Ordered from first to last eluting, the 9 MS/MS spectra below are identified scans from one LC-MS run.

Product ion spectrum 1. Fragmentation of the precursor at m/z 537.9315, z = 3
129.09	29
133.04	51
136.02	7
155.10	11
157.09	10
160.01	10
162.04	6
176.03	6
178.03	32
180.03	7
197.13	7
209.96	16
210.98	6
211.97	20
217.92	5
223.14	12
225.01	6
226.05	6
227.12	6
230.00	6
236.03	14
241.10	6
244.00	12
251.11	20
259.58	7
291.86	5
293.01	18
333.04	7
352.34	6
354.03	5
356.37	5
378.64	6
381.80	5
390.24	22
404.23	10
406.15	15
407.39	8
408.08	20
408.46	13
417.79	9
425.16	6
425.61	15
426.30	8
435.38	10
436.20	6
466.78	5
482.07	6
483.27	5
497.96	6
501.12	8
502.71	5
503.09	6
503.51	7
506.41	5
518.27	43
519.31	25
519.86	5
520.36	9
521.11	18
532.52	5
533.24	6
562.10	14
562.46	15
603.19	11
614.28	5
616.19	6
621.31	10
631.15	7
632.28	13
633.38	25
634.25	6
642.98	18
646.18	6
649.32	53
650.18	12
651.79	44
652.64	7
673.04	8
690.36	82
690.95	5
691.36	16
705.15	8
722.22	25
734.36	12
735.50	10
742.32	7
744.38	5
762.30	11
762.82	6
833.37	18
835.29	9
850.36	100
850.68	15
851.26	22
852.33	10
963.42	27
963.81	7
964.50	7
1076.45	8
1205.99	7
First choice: KDYELLC[+57.0215]GDNTRK
Confidence: 0.99
Other candidates: none
Intensity explained: 40%
Residues the ladder does not order: E4-L5, T11-K13
Fragment annotation:
850.36	y7
690.36	y6
649.32	b5
518.27	y4
129.09	y1-H2O
963.42	y8
633.38	y5
390.24	b3-NH3
833.37	y7-NH3
425.61	y7²⁺
632.28	b5-NH3
244.00	b2
650.18	b5 iso1
603.19	y10²⁺
762.30	b6
621.31	a5
404.23	y3
1076.45	y9 or b9-H2O
136.02	immonium Y
742.32	y12²⁺
634.25	y5 iso1
227.12	b2-NH3
744.38	b6-H2O
381.80	b6²⁺

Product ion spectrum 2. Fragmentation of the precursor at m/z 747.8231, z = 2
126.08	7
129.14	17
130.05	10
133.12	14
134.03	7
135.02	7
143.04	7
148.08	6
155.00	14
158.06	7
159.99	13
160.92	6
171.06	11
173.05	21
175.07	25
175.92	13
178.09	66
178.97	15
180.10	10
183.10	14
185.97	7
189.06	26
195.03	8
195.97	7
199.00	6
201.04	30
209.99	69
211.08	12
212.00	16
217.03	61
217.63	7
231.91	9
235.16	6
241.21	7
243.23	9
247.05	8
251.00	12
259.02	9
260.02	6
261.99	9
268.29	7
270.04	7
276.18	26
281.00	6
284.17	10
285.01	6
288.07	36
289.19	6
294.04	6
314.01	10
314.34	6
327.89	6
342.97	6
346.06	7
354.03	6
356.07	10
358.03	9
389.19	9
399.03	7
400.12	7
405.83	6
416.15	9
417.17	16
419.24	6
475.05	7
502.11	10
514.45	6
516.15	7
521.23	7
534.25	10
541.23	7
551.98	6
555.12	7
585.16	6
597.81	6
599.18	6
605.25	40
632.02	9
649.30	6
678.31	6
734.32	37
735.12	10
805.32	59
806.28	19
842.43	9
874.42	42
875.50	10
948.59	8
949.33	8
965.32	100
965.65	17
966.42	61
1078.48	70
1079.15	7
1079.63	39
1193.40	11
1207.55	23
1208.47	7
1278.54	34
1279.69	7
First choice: SEAELC[+57.0215]AEAEETR
Confidence: 0.99
Other candidates: none
Intensity explained: 41%
Residues the ladder does not order: S1-E2
Fragment annotation:
965.32	y8
1078.48	y9
217.03	b2
805.32	y7
605.25	y5
734.32	y6
288.07	b3
1278.54	y11
189.06	a2
276.18	y2
175.07	y1
1207.55	y10
806.28	y7 iso1
417.17	b4
534.25	y4
735.12	y6 iso1
389.19	a4
158.06	y1-NH3
270.04	b3-H2O
1279.69	y11 iso1
1208.47	y10 iso1
516.15	y4-H2O
199.00	b2-H2O

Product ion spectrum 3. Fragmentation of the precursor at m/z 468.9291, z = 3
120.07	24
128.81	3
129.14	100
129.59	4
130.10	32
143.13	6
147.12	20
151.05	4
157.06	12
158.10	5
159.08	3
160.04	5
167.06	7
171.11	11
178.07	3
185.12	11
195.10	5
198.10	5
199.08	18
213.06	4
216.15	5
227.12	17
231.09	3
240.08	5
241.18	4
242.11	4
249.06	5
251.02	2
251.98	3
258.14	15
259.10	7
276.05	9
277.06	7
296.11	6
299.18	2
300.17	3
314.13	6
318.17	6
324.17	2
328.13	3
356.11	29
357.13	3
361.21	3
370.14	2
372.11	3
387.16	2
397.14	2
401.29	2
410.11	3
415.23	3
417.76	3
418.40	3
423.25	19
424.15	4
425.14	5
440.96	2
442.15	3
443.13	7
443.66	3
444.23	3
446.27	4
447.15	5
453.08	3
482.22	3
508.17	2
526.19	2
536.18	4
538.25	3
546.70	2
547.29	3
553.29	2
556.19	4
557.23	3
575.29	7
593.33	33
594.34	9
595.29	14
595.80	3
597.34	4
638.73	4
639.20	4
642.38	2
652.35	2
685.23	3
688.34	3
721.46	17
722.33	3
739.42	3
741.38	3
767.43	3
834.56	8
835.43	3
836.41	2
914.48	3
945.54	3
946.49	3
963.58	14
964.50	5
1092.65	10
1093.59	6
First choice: KSPEELKGIFEK
Confidence: 0.99
Other candidates: none
Intensity explained: 50%
Residues the ladder does not order: K1-S2, G8-I9
Fragment annotation:
129.14	y1-H2O
593.33	y5
120.07	immonium F
147.12	y1
423.25	y3
199.08	b2-NH3
721.46	y6
258.14	y2-H2O
963.58	y8
595.29	y10²⁺
157.06	b3²⁺
1092.65	y9
594.34	y5 iso1
276.05	y2
834.56	y7
1093.59	y9 iso1
198.10	b2-H2O
964.50	y8 iso1
216.15	b2
417.76	y7²⁺
835.43	y7 iso1
722.33	y6 iso1
361.21	y6²⁺
553.29	b5-H2O

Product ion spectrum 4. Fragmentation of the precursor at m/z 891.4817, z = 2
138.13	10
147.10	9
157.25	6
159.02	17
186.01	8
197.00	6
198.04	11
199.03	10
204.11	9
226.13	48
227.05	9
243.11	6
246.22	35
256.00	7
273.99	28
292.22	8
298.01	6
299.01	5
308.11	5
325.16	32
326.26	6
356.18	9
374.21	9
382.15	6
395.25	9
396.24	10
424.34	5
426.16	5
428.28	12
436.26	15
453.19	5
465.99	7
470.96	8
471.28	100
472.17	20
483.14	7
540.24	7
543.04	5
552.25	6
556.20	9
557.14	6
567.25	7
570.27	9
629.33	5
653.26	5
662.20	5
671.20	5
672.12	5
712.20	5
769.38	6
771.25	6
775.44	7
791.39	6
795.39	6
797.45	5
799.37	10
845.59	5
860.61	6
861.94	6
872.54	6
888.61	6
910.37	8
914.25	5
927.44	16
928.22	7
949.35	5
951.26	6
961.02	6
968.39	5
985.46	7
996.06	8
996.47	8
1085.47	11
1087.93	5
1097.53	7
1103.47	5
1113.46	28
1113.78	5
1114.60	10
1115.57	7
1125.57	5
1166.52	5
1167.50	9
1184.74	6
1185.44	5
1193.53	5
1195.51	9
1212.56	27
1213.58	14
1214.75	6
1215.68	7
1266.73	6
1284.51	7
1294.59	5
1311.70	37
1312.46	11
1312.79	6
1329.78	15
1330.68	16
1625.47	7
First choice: KGIEQNEQWVVPQVK
Confidence: 0.99
Other candidates: none
Intensity explained: 40%
Residues the ladder does not order: K1-G2, I3-E4, N6-E7
Fragment annotation:
471.28	y4
1311.70	b11
246.22	y2
1113.46	b9
1212.56	b10
472.17	y4 iso1
159.02	immonium W
927.44	b8
1213.58	b10 iso1
428.28	b4
799.37	b7
356.18	y3-H2O
556.20	b5
147.10	y1
570.27	y5
374.21	y3
1195.51	b10-NH3
910.37	b8-NH3
186.01	b2
552.25	y5-H2O
653.26	b6-NH3
453.19	y4-H2O
1294.59	b11-NH3

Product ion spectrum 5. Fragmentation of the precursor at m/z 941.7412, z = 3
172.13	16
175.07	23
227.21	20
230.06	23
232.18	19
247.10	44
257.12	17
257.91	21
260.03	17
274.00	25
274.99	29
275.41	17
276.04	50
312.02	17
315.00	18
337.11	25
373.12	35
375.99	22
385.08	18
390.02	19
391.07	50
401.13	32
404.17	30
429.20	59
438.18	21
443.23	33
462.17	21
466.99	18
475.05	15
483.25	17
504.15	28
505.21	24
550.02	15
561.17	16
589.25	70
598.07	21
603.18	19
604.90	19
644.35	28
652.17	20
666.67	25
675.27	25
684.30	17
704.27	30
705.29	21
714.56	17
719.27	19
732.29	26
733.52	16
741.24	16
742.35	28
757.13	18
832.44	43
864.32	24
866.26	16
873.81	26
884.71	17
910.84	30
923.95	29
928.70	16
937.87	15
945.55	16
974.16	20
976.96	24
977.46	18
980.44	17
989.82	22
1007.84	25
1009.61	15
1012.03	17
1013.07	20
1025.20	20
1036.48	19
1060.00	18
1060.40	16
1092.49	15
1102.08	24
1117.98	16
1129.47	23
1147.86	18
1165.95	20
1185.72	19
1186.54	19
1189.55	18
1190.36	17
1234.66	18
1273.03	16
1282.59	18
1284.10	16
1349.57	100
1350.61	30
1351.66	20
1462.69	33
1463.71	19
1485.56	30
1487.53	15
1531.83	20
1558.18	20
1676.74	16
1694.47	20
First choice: VC[+57.0215]DNGNVLC[+57.0215]DDVIC[+57.0215]DELKDC[+57.0215]PNAK
Confidence: 0.90
Other candidates: none
Intensity explained: 27%
Residues the ladder does not order: V1-C2, D3-D10, D11-V12, D15-E16, P21-K24
Fragment annotation:
1349.57	y11
589.25	y5
429.20	y4
832.44	y7
1462.69	y12
704.27	y6
1350.61	y11 iso1
732.29	y12²⁺
675.27	y11²⁺
1129.47	b10-H2O
232.18	a2
1463.71	y12 iso1
1189.55	y10
1282.59	y22²⁺
260.03	b2
1190.36	y10 iso1
1676.74	y14
741.24	b7-H2O
945.55	y8
1060.40	b18²⁺
1117.98	b19²⁺

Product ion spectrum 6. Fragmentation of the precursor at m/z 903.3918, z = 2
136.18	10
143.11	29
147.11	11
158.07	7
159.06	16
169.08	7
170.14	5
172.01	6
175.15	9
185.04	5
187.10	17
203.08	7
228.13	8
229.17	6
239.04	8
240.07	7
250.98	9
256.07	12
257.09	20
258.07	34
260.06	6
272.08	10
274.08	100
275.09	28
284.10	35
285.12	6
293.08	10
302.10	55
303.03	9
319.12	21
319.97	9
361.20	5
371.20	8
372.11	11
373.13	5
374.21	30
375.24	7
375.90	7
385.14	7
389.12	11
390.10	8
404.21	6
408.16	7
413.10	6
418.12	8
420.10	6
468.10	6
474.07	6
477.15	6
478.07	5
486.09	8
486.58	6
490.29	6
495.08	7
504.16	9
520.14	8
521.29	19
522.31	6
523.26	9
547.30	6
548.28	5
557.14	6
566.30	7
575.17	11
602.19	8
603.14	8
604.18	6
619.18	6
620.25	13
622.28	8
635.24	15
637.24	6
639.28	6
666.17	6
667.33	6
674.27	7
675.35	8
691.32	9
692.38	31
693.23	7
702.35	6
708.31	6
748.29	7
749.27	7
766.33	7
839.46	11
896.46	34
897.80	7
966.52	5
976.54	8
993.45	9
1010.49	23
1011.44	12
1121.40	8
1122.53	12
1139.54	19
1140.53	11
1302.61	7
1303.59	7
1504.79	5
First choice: DWSDYENGFGNFVQK
Confidence: 0.99
Other candidates: none
Intensity explained: 53%
Residues the ladder does not order: D1-W2, V13-Q14
Fragment annotation:
274.08	a2
302.10	b2
284.10	b2-H2O
258.07	y2-NH3
896.46	y8
692.38	y6
374.21	y3
1010.49	y9
257.09	y2-H2O
1139.54	y10
521.29	y4
159.06	immonium W
635.24	y5
1011.44	y9 iso1
1122.53	y10-NH3
372.11	b3-NH3
1140.53	y10 iso1
147.11	y1
389.12	b3
839.46	y7
136.18	immonium Y
993.45	y9-NH3
504.16	b4
371.20	b3-H2O
675.35	y6-NH3
486.09	b4-H2O
674.27	y6-H2O
693.23	y6 iso1
375.24	y3 iso1
1302.61	y11
522.31	y4 iso1
639.28	a5
1504.79	y13
361.20	a3

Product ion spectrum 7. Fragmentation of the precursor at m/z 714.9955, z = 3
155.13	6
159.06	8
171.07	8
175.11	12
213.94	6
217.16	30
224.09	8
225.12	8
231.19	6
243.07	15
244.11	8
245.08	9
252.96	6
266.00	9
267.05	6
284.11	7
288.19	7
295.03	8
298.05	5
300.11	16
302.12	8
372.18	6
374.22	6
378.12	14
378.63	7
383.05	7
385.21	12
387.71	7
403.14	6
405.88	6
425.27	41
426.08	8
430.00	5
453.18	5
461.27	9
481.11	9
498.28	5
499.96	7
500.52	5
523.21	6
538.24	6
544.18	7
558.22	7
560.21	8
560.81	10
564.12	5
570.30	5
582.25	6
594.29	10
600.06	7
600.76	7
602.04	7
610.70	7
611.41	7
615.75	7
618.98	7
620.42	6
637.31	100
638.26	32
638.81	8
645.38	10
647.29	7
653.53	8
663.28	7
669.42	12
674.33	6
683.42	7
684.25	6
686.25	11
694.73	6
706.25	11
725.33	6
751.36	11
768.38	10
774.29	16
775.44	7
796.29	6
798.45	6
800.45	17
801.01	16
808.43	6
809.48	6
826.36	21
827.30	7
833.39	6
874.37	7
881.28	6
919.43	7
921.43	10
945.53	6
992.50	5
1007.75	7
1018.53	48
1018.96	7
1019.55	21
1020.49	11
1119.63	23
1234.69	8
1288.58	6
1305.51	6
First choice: [+42.0106]-AEGPFFM[+15.9949]ADTPFHPDHLR
Confidence: 0.99
Other candidates: none
Intensity explained: 38%
Residues the ladder does not order: A1-E2, P4-F5, F6-A8, P14-D15
Fragment annotation:
637.31	y5
1018.53	y8
425.27	y3
638.26	y5 iso1
1119.63	y9
800.45	y13²⁺
300.11	b3
774.29	y6
243.07	b2
175.11	y1
921.43	y7
461.27	y7²⁺
560.21	y9²⁺
1234.69	y10
426.08	y3 iso1
544.18	b5
288.19	y2
775.44	y6 iso1
523.21	y4-NH3

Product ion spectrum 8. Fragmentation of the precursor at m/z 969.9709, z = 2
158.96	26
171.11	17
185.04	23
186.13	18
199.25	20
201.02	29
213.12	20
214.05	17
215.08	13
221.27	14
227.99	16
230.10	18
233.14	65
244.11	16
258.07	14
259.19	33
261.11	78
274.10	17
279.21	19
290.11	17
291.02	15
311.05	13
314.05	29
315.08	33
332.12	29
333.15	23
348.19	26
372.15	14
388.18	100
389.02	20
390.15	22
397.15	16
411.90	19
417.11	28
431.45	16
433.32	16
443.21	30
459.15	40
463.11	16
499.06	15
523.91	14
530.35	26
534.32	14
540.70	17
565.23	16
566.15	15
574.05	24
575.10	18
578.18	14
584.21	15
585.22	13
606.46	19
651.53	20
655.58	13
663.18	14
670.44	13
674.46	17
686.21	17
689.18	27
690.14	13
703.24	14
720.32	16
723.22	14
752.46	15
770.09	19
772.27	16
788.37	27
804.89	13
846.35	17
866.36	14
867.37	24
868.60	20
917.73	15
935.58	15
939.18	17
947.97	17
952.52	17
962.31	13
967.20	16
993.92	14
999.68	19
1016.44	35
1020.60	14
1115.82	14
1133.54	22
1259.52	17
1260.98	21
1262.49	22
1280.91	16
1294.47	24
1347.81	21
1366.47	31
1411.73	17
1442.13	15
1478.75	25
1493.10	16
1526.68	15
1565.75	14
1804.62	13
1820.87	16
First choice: FLAELAYDLDVDDAPGSK
Confidence: 0.99
Other candidates: none
Intensity explained: 28%
Residues the ladder does not order: F1-L2, L5-A6, Y7-D8, L9-D10, P15-K18
Fragment annotation:
388.18	y4
261.11	b2
233.14	a2
459.15	y5
1016.44	y10
443.21	b4-H2O
314.05	b3-H2O
332.12	b3
788.37	y8
689.18	y7
1478.75	y14
1294.47	y12
1133.54	b10-H2O
389.02	y4 iso1
274.10	y3-NH3
690.14	y7 iso1

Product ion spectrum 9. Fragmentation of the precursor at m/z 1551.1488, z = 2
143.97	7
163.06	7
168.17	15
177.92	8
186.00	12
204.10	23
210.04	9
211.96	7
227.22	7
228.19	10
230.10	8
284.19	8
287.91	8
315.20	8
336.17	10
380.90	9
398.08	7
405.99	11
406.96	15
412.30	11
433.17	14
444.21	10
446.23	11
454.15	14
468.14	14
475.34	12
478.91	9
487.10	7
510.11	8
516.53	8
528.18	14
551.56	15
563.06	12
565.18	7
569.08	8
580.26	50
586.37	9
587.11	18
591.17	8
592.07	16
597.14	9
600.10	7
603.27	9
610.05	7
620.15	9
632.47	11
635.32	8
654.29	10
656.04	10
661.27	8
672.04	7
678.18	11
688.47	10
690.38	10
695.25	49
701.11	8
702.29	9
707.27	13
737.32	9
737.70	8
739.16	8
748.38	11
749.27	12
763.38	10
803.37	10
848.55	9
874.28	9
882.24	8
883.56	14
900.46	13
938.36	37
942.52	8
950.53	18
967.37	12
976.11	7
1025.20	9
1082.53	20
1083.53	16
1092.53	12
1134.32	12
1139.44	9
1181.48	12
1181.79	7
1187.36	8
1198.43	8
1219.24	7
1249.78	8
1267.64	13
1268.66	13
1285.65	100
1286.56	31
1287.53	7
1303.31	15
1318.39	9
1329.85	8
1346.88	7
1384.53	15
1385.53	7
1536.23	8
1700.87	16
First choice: STC[+57.0215]GSYFNPGSEDFPAVPYSGWDFNDGK
Confidence: 0.90
Other candidates: none
Intensity explained: 28%
Residues the ladder does not order: S1-G4, S5-F7, N8-V17, P18-S20, G21-W22, N25-D26, G27-K28
Fragment annotation:
1285.65	y11
580.26	y5
695.25	y6
938.36	y8
1286.56	y11 iso1
204.10	y2
1384.53	b13-H2O or y12
433.17	y4
186.00	y2-H2O
405.99	b4
803.37	b7

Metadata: Peptides were generated by digestion with trypsin. Fragmented by HCD. Expect fragment mass errors of up to 0.5 m/z.